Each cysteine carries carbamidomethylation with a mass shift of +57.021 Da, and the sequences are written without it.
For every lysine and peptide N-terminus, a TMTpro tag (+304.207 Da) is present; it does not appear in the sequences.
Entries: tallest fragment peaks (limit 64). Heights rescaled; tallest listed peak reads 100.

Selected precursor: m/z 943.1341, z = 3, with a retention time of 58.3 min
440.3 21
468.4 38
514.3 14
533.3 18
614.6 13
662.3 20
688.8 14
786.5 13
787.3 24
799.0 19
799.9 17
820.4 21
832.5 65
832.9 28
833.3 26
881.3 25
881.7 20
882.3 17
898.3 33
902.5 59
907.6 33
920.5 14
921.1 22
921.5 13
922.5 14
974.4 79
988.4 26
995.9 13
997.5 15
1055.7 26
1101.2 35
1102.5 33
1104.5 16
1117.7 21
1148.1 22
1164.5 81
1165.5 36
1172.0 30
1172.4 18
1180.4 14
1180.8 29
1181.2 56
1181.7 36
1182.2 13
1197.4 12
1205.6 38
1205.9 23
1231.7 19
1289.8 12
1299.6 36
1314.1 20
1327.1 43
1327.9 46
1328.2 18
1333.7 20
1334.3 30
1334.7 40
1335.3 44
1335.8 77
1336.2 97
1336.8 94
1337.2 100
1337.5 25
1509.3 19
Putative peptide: YPNCPLDKENPTQEDQDR
Posterior probability: 99%
Elemental formula: C107[13C]14H189N29[15N]4O42S
Matched intensity: 26%
Backbone bonds with an ion: 9 of 17
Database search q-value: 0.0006
Measured neutral mass: 2826.380 Da
Peptide ends: one end was not made by the enzyme
Order not fixed by the main ion series: P2-D7, P11-Q13, Q16-D17
Annotation: {"a1": 440.3, "b1": 468.4, "y4": 533.3, "y5": 662.3, "b8(2+)": 799.0, "y11(2+)": 832.5, "b10(2+)": 920.5, "y8": 988.4, "y9": 1102.5, "b14(2+)": 1148.1, "b7": 1164.5, "b7 M+1": 1165.5, "y17(2+)": 1180.8, "b15(2+)": 1205.6, "y10": 1231.7, "b17(2+)": 1327.1}

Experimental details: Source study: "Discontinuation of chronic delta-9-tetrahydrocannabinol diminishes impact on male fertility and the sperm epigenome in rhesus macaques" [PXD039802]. Organism of origin: Macaca mulatta. Conditions of this sample: run type: fraction series; material: seminal fluid; mixed conditions: pre-THC, moderate THC, heavy THC and post-discontinuation samples plus pooled reference. Proteins were cut into peptides with trypsin. Analysis was carried out on Orbitrap Fusion. Fragment masses are of low resolution, good to about 0.5 m/z.